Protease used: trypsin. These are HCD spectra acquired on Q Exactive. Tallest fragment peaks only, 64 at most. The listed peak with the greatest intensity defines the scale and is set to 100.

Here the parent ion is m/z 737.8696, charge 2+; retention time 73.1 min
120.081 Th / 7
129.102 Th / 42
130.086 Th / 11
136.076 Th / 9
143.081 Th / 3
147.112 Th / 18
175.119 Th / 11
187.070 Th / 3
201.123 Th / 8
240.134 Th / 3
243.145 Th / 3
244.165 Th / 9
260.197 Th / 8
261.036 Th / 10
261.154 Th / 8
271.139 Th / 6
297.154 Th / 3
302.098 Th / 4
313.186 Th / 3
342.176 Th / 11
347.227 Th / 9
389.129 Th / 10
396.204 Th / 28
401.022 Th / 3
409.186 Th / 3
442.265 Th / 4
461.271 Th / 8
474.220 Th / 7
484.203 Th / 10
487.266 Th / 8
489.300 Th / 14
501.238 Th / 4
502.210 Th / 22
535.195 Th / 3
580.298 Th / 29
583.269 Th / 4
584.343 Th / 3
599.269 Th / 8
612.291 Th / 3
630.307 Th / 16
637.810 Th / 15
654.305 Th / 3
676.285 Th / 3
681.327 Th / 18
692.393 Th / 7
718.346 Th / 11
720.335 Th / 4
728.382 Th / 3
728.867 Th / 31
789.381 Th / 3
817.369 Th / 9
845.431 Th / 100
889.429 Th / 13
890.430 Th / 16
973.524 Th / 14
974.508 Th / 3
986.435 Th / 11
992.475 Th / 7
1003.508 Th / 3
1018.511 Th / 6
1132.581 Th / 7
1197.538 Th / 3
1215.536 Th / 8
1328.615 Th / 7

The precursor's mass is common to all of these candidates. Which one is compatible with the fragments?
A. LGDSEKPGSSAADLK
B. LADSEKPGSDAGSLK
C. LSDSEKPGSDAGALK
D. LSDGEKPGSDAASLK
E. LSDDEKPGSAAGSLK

Option D. b and y ion matches: 10 for A, 6 for B, 8 for C, 16 for D and 9 for E.

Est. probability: 0.99
Marked peaks:
y9+: 845.43
y1-H2O+: 129.10
parent-H2O++: 728.87
y12++: 580.30
b5+: 502.21
y1+: 147.11
y14++: 681.33
b6+: 630.31
y13++: 637.81
y10+: 973.52
y5+: 489.30
y1-NH3+: 130.09
b10+: 986.44
b5-H2O+: 484.20
internal-SDGE: 389.13
y3+: 347.23
b2+: 201.12
b13+: 1215.54
y2+: 260.20
y10++: 487.27
b13-H2O++: 599.27
b14+: 1328.62
a5+: 474.22
internal-DGE: 302.10
internal-GE: 187.07
internal-AA: 143.08
b6-H2O+: 612.29
b13-H2O+: 1197.54